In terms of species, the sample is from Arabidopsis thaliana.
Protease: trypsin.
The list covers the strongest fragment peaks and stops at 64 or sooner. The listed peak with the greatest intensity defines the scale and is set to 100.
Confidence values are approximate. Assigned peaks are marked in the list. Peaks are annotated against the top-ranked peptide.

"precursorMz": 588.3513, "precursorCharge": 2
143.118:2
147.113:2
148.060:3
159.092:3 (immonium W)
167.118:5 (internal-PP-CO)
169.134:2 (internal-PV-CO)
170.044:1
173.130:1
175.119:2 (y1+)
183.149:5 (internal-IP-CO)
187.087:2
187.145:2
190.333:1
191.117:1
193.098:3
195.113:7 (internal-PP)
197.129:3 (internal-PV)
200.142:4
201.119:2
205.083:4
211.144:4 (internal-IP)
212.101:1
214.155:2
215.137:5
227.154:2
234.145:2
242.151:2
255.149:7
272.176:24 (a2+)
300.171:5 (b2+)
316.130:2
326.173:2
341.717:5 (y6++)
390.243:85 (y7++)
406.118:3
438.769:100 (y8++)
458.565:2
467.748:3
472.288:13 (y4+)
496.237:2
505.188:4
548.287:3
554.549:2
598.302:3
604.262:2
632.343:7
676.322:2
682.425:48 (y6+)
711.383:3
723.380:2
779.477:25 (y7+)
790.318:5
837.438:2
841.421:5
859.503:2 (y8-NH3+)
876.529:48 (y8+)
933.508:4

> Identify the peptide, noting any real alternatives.
WIPPPLPVTR [high, 99%]

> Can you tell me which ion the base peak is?
The peak at m/z 438.769 is y8++: the last 8 residues (PPPLPVTR), charge 2+.